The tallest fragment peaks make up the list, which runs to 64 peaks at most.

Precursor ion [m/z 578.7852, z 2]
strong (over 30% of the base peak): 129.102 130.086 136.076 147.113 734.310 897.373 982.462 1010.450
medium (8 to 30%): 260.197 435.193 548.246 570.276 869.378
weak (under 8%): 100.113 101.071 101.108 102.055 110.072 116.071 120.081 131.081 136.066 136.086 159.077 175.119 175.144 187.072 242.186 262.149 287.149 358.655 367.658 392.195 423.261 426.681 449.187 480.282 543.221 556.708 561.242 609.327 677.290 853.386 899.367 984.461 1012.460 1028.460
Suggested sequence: FREDEGYIK (prob. 99%)
PTMs: none
Molecular formula: C52H77N13O17
Theoretical neutral mass: 1155.5560 Da
Explained intensity: 91%
Backbone bonds with an ion: 6 of 8
Source protein: Potassium voltage-gated channel subfamily A member 2 (Kcna2, P63141)
Protein's organism: Mus musculus
Neutral mass: 1155.556 Da
Termini: one end was not made by the enzyme
Fragment matches:
m/z 101.108: K immonium
m/z 102.055: E immonium
m/z 120.081: F immonium
m/z 129.102: y1-H2O
m/z 130.086: y1-NH3
m/z 136.076: Y immonium
m/z 147.113: y1
m/z 159.077: internal EG-CO
m/z 187.072: internal EG
m/z 242.186: y2-H2O
m/z 260.197: y2
m/z 287.149: b2-NH3
m/z 358.655: b6-H2O++
m/z 367.658: b6++
m/z 423.261: y3
m/z 449.187: b7++
m/z 480.282: y4
m/z 548.246: b4
m/z 570.276: p-NH3++
m/z 609.327: y5
m/z 677.290: b5
m/z 734.310: b6
m/z 853.386: y7
m/z 869.378: a7
m/z 897.373: b7
m/z 982.462: a8
m/z 1010.450: b8

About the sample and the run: Sample from Mus musculus. Sample details: material: brain. Enzymatic digestion was performed using trypsin. The measurements were made on Q Exactive.